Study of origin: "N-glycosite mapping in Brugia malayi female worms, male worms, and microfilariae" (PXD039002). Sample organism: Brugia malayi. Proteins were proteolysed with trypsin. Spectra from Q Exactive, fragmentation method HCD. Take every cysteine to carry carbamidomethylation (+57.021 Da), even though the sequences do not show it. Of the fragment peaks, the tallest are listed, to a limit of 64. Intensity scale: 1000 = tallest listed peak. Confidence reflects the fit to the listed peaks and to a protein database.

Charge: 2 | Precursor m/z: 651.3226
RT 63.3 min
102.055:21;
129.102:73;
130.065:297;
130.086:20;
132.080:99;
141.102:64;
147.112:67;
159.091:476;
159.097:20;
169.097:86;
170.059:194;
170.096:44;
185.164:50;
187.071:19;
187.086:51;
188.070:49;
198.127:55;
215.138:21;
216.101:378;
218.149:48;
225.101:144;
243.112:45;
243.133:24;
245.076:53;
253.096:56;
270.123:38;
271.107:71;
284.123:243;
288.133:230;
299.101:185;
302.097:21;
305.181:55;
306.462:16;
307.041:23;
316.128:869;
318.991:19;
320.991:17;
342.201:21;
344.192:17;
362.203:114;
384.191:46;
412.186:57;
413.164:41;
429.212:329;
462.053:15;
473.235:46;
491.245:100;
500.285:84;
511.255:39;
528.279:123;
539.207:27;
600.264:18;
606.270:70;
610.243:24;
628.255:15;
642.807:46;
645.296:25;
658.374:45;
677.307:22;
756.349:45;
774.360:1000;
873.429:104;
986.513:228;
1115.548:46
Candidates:
1. WELVPADEGSAK 0.99
Modified residues: none; Precursor error: +0.5 ppm; Matched intensity: 69%; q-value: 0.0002; Observed mass: 1300.631 Da; Residues whose order the peaks leave open: none
Interpreted peaks:
- immonium E, 102.055
- y1-18, 129.102
- y1-17, 130.086
- int(PA-28), 141.102
- y1, 147.112
- immonium W, 159.091
- int(PA), 169.097
- int(AD), 187.071
- int(EL-28), 215.138
- y2, 218.149
- int(EL), 243.133
- int(DE), 245.076
- int(PAD), 284.123
- a2, 288.133
- int(DEG), 302.097
- y3, 305.181
- b2, 316.128
- int(ELV), 342.201
- y4-18, 344.192
- y4, 362.203
- int(PADE), 413.164
- b3, 429.212
- y5-18, 473.235
- y5, 491.245
- a4, 500.285
- b4, 528.279
- y6, 606.270
- precursor-17^2+, 642.807
- y7, 677.307
- y8-18, 756.349
- y8, 774.360
- y9, 873.429
- y10, 986.513
- y11, 1115.548